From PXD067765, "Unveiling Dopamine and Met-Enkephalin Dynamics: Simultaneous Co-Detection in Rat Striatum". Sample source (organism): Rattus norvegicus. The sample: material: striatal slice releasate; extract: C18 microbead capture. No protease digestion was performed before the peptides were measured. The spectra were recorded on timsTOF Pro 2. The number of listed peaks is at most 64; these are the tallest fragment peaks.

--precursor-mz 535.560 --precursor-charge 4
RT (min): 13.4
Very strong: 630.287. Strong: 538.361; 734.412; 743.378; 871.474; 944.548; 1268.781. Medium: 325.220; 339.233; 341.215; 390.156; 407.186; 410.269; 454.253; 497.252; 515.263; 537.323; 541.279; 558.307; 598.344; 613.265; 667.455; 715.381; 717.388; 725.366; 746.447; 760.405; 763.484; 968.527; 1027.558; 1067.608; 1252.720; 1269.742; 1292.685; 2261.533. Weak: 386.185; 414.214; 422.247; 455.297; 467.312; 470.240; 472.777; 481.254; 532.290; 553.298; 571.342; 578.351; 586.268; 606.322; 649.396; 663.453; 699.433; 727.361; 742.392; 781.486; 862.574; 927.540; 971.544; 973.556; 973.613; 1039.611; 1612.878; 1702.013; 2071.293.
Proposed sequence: RAWTDIKPVKPIKAKPQY
Match confidence: 0.99
Also possible: none
Mods: none | Chemical formula: C101H163N27O24 | Theoretical neutral mass: 2138.2364 Da | Share of listed intensity explained: 70% | Bond coverage: 11 of 17 | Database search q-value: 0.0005 | Species: Rattus norvegicus | Order not shown by the fragments: R1-W3, P11-I12, A14-K15, P16-Y18
Identified fragments:
  630.287 b5
  944.548 y8
  734.412 y6
  1268.781 y11
  743.378 b6
  871.474 b7
  538.361 PIKAK internal
  407.186 y3
  613.265 b5-17
  968.527 b8
  515.263 b4
  339.233 IKP internal
  715.381 a6
  717.388 y6-17
  1067.608 b9
  497.252 b4-18
  410.269 PIKA internal
  390.156 y3-17
  325.220 KPV internal
  725.366 b6-18
  598.344 b10^2+
  927.540 y8-17
  414.214 b3
  472.777 y8^2+
  606.322 y5
  663.453 PVKPIK internal
  578.351 b15^3+